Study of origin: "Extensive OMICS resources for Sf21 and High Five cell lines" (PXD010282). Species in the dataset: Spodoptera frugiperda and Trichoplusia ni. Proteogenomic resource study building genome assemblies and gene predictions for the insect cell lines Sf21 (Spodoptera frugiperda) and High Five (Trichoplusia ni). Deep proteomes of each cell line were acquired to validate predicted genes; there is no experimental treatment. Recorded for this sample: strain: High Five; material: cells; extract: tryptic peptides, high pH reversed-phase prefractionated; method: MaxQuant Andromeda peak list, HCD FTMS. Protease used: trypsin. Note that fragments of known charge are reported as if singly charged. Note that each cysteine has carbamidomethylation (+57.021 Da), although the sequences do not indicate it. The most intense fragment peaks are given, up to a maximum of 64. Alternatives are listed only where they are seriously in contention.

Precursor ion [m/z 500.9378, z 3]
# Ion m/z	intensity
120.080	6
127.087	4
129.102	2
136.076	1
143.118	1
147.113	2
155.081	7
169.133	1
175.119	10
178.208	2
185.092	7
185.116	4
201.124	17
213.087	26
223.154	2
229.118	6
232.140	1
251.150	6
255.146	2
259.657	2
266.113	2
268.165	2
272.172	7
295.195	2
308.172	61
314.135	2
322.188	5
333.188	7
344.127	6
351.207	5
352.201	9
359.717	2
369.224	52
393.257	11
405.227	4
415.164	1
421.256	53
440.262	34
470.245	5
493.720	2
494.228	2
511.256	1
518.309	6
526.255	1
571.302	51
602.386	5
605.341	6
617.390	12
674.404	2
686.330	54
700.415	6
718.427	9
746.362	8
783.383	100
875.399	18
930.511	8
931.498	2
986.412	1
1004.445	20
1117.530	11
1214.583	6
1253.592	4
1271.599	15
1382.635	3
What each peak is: 175.119 y1 +R, 272.172 y2 +P, 369.224 y3 +P, 185.116 y3^2, 440.262 y4 +A, 571.302 y5 +M, 686.330 y6 +D, 783.383 y7 +P, 308.172 b3 +VAH, 421.256 b4 +I, 518.309 b5 +P, 259.657 b5^2, 718.427 b7 +VT, 359.717 b7^2, 930.511 b9 +PD, 255.146 y2-NH3, 352.201 y3-NH3, 700.415 b7-H2O, 143.118 a2, 185.092 int PD-CO, 201.124 int VT, 213.087 int PD, 223.154 int HI-CO, 251.150 int HI, 314.135 int TPD, 322.188 int AHI, 344.127 int PDM, 415.164 int PDMA
Candidate sequences:
* VAHIPVTPDMAPPR (99%)
Elemental formula: C67H109N19O18S
Share of listed intensity explained: 74%
Backbone bonds with an ion: 10 of 13
Observed mass: 1499.792 Da
Order not fixed by the main ion series: V1-H3, V6-T7